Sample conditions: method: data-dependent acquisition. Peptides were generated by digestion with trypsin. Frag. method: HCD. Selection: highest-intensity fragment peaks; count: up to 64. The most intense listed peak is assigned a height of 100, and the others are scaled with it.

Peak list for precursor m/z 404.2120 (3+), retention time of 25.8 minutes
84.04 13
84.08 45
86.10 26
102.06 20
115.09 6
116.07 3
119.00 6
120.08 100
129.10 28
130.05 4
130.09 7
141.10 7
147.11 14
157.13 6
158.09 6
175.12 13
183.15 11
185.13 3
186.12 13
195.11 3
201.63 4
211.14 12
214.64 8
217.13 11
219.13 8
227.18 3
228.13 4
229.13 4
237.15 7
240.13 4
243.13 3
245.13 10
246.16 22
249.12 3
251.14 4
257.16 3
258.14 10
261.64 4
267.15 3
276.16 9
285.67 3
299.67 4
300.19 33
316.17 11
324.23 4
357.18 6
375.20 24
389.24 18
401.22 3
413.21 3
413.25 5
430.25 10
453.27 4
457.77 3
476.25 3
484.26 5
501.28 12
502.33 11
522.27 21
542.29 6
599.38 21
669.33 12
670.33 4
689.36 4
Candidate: K[Carbamidomethyl]NIEFFEAR
Probability: 50%
Alternatives: [Carbamidomethyl]-KNIEFFEAR - 20%; KNIE[Carbamidomethyl]FFEAR - 5%
The doubt is over which residue is modified.
Neutral mass: 1209.614 Da
Labelled peaks for the first candidate: {"120.08": "immonium F", "86.10": "immonium L/I", "375.20": "y3", "246.16": "y2", "522.27": "y4", "102.06": "immonium E", "84.04": "immonium E-H2O", "175.12": "y1", "669.33": "y5", "158.09": "y1-NH3", "542.29": "b4", "357.18": "y3-H2O", "413.25": "b3", "689.36": "b5", "229.13": "y2-NH3", "261.64": "y4²⁺"}